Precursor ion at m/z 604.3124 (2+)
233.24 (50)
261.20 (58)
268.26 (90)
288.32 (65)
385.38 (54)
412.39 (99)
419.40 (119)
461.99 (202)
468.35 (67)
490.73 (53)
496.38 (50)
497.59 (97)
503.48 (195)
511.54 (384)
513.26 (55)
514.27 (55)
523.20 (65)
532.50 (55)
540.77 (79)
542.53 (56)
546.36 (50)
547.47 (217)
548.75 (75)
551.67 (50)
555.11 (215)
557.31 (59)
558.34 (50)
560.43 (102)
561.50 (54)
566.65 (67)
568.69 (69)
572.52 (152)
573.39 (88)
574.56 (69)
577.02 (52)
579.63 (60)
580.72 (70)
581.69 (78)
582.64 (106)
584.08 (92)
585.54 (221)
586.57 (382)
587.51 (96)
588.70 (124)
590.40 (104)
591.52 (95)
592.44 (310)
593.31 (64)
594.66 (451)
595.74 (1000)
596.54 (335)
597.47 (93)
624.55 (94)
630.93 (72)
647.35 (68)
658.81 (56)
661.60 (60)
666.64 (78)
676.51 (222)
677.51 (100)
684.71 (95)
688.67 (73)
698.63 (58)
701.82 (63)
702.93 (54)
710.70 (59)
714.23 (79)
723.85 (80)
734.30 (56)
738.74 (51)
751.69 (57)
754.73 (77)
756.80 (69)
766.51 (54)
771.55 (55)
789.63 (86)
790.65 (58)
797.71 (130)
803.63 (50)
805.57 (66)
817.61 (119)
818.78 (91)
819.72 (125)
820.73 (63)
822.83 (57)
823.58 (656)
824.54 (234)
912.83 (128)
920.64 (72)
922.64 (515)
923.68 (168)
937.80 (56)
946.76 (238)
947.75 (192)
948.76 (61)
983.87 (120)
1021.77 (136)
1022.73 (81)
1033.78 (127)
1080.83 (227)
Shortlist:
  VSVVM[Oxidation]EQMLR (near certain)
Elemental formula: C50H90N14O16S2
Precursor mass error: +0.2 ppm
Backbone bonds with an ion: 9 of 9
Neutral mass: 1206.610 Da
Fragment matches: {"268.26": "b3-H2O", "288.32": "y2", "385.38": "b4", "412.39": "y6(2+)", "419.40": "y3", "461.99": "y7(2+)", "511.54": "y8(2+)", "532.50": "b5", "547.47": "y4", "555.11": "y9(2+)", "595.74": "p-H2O(2+)", "661.60": "b6", "676.51": "y5", "677.51": "y5 isotope", "771.55": "b7-H2O", "789.63": "b7", "805.57": "y6-H2O", "823.58": "y6", "824.54": "y6 isotope", "920.64": "b8", "922.64": "y7", "923.68": "y7 isotope", "1021.77": "y8", "1022.73": "y8 isotope", "1033.78": "b9"}

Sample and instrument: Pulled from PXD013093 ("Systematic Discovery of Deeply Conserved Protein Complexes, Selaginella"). The sample was obtained from Selaginella moellendorffii. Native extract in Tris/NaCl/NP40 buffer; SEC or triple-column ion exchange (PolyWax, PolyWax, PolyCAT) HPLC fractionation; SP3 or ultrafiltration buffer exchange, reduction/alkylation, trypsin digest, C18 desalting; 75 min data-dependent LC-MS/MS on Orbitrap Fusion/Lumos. The sample: run type: fraction series; material: green tissue; extract: native protein extract, size exclusion chromatography; fraction: SEC fraction 20. Digestion enzyme: trypsin. Spectra from Orbitrap Fusion Lumos. Fragment masses are of low resolution, good to about 0.5 m/z.